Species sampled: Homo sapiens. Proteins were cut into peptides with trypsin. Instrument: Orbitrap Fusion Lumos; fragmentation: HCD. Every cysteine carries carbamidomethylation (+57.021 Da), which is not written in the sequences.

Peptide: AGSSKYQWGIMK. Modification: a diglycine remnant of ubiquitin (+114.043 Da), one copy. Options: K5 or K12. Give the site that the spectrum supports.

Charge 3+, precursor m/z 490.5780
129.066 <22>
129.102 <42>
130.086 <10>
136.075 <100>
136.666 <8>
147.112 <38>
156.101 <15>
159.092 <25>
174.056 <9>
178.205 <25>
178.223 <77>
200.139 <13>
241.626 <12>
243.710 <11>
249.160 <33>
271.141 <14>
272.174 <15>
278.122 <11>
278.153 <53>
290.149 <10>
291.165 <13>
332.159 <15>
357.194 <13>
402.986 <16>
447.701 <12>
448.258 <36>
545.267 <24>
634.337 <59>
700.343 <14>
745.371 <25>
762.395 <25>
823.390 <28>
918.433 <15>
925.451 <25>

The evidence from y1 at 147.112, y2 at 278.153 and y5 at 634.337 fits K5 and not K12. Modification site K5, peptide AGSSK[GG]YQWGIMK.

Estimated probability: 99%
Peak labels: 129.066 b2, 129.102 y1-H2O, 130.086 y1-NH3, 136.075 imm(Y), 147.112 y1, 159.092 imm(W), 278.153 y2, 357.194 int(WGI), 448.258 y4, 545.267 b5, 634.337 y5, 745.371 y6-NH3, 762.395 y6, 925.451 y7